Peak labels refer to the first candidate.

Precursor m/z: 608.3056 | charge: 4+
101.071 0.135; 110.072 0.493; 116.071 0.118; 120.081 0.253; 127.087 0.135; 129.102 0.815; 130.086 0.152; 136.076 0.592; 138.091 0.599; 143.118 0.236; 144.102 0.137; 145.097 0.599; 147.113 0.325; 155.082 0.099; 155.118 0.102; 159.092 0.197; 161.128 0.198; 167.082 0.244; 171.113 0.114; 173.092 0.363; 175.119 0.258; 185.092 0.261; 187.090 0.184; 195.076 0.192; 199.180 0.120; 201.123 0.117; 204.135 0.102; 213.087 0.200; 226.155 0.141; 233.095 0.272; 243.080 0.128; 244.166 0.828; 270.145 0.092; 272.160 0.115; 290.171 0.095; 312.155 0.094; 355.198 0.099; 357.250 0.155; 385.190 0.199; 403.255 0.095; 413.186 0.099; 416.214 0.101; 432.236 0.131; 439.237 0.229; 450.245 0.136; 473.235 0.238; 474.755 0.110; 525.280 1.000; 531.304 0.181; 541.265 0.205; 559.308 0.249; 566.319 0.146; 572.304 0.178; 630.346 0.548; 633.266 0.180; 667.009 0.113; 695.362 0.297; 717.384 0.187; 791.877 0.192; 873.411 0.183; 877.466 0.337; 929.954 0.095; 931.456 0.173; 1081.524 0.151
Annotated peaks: y1 (147.113), y2 (204.135), y4 (416.214), y5 (473.235), y6 (572.304), b2 (226.155), b3 (355.198), b5 (541.265), b14++ (791.877), b15++ (873.411), b16++ (929.954), y1-H2O (129.102), y1-NH3 (130.086), immonium Q (101.071), immonium H (110.072), immonium F (120.081), immonium Y (136.076)
Match: KPEGEDQVIHQSSFYLVGPDGK, probable
PTMs: none
Molecular formula: C108H164N28O36
Monoisotopic mass: 2429.1863 Da
Matched intensity: 28%
Cleavages seen: 10 of 21
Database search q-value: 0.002
From protein: SCO1 protein homolog (ypmQ, P54178)
Measured neutral mass: 2429.193 Da
Order taken from the database: K1-P2, G4-E5, D6-F14, P19-D20

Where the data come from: Organism of origin: Bacillus subtilis subsp. subtilis str. 168. Experimental condition: strain: 168; material: cell debris (insoluble fraction); treatment: in-cell crosslinking with DSSO; fraction: SCX 10. The proteins underwent trypsin digestion. The instrument was Q Exactive HF.